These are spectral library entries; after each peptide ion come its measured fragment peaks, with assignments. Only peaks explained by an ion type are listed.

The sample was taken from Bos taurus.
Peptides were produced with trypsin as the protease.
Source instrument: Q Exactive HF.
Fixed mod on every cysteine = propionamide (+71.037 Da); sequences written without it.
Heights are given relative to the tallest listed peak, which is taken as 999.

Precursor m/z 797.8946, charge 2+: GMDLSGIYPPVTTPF
[120.081,57] (immonium F)
[136.076,58] (immonium Y)
[143.118,15] (internal-GI-CO)
[161.074,25] (a2)
[166.086,14] (y1)
[171.113,21] (internal-GI)
[189.069,26] (b2)
[197.128,16] (internal-PV)
[199.108,29] (internal-TP)
[201.124,28] (internal-LS)
[229.118,15] (internal-DL)
[233.129,21] (internal-YP-CO)
[240.135,19] (internal-LSG-H2O)
[258.145,31] (internal-LSG)
[261.123,29] (internal-YP)
[263.139,999] (y2)
[294.182,126] (internal-PPV)
[304.096,100] (b3)
[358.176,14] (internal-YPP)
[364.188,61] (y3)
[373.170,12] (internal-DLSG)
[389.183,24] (a4)
[395.229,67] (internal-PPVT)
[399.224,27] (internal-PVTT)
[417.180,30] (b4)
[421.208,17] (internal-SGIY)
[457.243,40] (internal-YPPV)
[496.277,172] (internal-PPVTT)
[504.215,21] (b5)
[561.233,40] (b6)
[646.323,31] (a7)
[656.310,81] (b7-H2O)
[661.353,21] (y6)
[674.319,44] (b7)
[758.408,430] (y7)
[809.385,32] (a8)
[819.369,39] (b8-H2O)
[837.378,43] (b8)
[921.469,39] (y8)
[1130.559,15] (b11)
[1332.658,19] (b13)
Posterior probability: 0.99

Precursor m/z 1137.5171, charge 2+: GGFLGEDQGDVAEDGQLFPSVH
[156.077,410] (y1)
[255.143,118] (y2)
[262.119,312] (b3)
[375.203,67] (b4)
[415.179,68] (internal-LGED)
[421.219,79] (y4-H2O)
[439.229,999] (y4)
[533.275,96] (a6)
[561.260,97] (b6)
[586.294,308] (y5)
[699.381,109] (y6)
[884.474,136] (y8)
[1199.573,270] (y11)
[1470.685,224] (y14)
[1713.768,121] (y16)
Posterior probability: 0.99